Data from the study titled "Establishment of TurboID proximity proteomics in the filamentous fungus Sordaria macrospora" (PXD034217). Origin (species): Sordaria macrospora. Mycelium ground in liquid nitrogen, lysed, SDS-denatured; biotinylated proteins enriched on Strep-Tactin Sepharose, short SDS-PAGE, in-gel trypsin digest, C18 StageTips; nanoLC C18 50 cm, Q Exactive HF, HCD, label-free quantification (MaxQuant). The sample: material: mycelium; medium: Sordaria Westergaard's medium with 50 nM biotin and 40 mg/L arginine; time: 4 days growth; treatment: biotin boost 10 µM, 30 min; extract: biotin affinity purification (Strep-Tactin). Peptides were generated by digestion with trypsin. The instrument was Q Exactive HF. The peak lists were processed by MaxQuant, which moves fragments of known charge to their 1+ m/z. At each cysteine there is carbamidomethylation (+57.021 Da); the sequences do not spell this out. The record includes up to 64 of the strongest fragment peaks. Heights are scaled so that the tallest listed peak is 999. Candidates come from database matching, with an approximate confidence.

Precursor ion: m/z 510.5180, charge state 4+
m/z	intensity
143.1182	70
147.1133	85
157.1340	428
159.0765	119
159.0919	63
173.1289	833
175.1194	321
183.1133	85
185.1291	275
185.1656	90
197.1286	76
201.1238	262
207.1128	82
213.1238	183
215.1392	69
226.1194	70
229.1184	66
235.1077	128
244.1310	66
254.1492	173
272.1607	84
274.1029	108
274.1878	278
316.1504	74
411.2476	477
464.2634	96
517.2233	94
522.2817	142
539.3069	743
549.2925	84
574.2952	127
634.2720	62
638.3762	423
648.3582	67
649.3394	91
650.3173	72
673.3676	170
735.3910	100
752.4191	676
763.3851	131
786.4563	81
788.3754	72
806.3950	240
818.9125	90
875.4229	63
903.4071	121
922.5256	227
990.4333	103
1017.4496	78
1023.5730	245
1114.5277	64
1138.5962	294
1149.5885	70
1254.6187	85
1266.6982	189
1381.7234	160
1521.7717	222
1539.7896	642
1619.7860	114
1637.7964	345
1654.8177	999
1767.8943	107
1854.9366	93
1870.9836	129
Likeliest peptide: unknown
Precursor neutral mass: 2038.043 Da